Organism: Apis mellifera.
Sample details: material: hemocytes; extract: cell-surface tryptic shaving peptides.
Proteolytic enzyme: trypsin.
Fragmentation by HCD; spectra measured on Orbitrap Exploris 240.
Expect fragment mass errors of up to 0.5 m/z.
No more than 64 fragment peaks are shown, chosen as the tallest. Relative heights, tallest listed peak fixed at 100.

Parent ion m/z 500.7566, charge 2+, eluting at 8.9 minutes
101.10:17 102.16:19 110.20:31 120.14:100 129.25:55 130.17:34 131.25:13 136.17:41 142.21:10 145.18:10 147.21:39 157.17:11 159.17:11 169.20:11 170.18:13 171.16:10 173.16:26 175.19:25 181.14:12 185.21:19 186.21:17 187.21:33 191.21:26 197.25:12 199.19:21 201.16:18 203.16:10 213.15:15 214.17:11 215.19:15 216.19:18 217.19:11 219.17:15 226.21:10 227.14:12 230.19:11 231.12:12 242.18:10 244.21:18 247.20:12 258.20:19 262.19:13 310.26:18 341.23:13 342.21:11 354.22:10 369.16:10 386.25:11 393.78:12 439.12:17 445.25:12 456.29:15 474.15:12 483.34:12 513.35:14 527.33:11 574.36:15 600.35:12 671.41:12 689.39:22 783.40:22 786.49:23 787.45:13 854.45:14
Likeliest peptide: ESIAGSPPSR (confidence 90%)
Error: +0.1 ppm | Explained intensity: 13% | Bonds covered: 5 of 9 | Source protein: Myosin-I heavy chain isoform X1 (LOC413171, A0A7M7GR95) | Position in protein: 1012-1021 | Measured neutral mass: 999.499 Da | Residues whose order the peaks leave open: E1-I3, G5-S6
Identified fragments: 175.19 (y1), 262.19 (y2), 456.29 (y4), 600.35 (y6), 671.41 (y7), 157.17 (y1-18), 341.23 (y3-18), 199.19 (b2-18), 527.33 (b6-18), 102.16 (a1)